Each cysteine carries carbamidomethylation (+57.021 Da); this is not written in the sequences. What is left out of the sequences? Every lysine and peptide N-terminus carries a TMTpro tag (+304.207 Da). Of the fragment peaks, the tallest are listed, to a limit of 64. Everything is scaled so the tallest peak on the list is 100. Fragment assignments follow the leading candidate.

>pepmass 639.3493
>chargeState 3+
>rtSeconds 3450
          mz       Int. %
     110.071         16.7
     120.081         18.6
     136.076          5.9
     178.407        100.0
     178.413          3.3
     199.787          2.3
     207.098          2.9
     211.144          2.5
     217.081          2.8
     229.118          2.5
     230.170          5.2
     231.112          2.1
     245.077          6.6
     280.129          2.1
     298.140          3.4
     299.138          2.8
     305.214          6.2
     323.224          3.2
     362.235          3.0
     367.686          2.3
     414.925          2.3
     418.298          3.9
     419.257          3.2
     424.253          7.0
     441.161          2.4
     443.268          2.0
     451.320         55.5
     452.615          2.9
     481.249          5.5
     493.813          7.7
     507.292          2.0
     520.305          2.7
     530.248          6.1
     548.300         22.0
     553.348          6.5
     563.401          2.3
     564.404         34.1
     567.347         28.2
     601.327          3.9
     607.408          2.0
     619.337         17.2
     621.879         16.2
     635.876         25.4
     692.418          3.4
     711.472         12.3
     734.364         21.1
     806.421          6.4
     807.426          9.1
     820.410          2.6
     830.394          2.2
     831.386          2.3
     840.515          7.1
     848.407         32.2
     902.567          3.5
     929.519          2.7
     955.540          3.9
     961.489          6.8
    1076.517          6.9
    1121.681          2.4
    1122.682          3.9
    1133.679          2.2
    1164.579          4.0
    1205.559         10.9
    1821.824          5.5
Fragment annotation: y1 +K (451.320); y2 +L (564.404); y3 +F (711.472); y4 +E (840.515); y5 +D (955.540); b1 +G (362.235); b2 +G (419.257); b3 +E (548.300); b4 +A (619.337); b5 +D (734.364); b6 +N (848.407); b7 +L (961.489); b8 +D (1076.517); b9 +E (1205.559); b4-H2O (601.327); b6-H2O (830.394); b6-NH3 (831.386); a3 (520.305); a6 (820.410); DE-CO internal (217.081); LD internal (229.118); DE internal (245.077); Imm-F (120.081); whole tag (305.214)
Peptide call: GGEADNLDEFLK
Certainty: 0.99
Other possibilities: n/a
Modified residues: only the fixed ones | Elemental formula: C72[13C]14H136N16[15N]4O28 | Theoretical neutral mass: 1915.0184 Da | Precursor mass error: +4.0 ppm | Bonds covered: 11 of 11 | From protein: Double-strand-break repair protein rad21 homolog (RAD21, O60216) | Residues: 407-418 | Order taken from the database: none

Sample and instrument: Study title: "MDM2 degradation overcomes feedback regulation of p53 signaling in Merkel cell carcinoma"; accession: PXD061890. The sample was obtained from Homo sapiens. The protease used was trypsin. Fragmentation was carried out by HCD, with Orbitrap Fusion Lumos as the instrument.